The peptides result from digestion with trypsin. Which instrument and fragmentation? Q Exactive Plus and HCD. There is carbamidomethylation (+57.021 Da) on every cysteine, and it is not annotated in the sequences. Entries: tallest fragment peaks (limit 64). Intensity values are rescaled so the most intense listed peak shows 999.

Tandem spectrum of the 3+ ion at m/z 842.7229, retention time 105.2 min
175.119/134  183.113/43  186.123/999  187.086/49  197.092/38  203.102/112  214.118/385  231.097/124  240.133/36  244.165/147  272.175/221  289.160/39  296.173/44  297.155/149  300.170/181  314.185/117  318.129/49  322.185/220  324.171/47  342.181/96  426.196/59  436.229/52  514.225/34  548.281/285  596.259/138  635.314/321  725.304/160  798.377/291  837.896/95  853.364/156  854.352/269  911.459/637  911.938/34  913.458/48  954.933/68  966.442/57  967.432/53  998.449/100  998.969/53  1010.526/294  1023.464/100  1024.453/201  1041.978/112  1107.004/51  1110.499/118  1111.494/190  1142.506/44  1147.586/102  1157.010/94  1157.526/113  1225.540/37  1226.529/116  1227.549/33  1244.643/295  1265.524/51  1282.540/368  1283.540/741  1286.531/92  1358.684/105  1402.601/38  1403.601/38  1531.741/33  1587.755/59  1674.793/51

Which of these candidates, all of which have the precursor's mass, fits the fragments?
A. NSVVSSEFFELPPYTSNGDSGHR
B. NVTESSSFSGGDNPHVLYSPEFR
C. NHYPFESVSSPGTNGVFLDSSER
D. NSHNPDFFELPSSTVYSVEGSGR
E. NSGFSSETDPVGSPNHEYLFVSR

B

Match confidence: 0.99
Assignments: y1 at 175.119, y2 at 322.185, y4 at 548.281, y5 at 635.314, y6 at 798.377, y7 at 911.459, y8 at 1010.526, y9 at 1147.586, y10 at 1244.643, y11 at 1358.684, y14 at 1587.755, y15 at 1674.793, y15++ at 837.896, y19++ at 1041.978, y21++ at 1157.010, b2 at 214.118, b2-NH3 at 197.092, b3-H2O at 297.155, b4-H2O at 426.196, a2 at 186.123, int. TE-CO at 203.102, int. TE at 231.097, int. TES at 318.129